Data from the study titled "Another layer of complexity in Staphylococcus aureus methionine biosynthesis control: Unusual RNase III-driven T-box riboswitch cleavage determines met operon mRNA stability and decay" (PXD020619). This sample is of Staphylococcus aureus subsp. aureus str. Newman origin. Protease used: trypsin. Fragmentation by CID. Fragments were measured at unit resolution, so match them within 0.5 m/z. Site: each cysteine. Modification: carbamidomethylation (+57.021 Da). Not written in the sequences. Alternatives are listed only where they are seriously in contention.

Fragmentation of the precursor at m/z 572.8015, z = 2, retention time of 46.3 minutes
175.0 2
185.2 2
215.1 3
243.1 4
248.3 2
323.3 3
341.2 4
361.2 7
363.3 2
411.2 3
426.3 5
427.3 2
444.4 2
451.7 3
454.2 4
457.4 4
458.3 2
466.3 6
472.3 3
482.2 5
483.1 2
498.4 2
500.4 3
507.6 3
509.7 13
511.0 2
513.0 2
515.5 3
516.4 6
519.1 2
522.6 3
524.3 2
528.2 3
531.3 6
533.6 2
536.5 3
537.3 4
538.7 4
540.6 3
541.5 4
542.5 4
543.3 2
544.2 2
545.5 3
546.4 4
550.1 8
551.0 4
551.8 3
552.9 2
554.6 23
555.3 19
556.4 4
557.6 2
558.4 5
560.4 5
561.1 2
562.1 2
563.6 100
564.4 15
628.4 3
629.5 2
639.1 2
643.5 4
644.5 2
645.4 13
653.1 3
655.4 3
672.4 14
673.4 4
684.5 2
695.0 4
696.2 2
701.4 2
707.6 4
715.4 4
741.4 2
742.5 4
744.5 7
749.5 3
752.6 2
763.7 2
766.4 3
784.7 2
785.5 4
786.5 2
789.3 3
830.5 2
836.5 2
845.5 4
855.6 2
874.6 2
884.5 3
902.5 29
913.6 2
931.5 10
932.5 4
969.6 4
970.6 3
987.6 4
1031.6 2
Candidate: IEGTVNGIGER 0.99
Chemical formula: C47H81N15O18; Calculated mass: 1143.5884 Da; Error: +0.0 ppm; Explained intensity: 34%; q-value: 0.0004; Protein: 2-isopropylmalate synthase (leuA, A6QIQ3); Observed mass: 1143.588 Da; Residues whose order the peaks leave open: I1-E2, G7-I8, G9-R11
Peak identities: a2 at 215.1, b2 at 243.1, y3 at 361.2, y5 at 531.3, precursor-H2O^2 at 563.6, y6 at 645.4, y7 at 744.5, b8-H2O at 766.4, y8 at 845.5, y9-H2O at 884.5, y9 at 902.5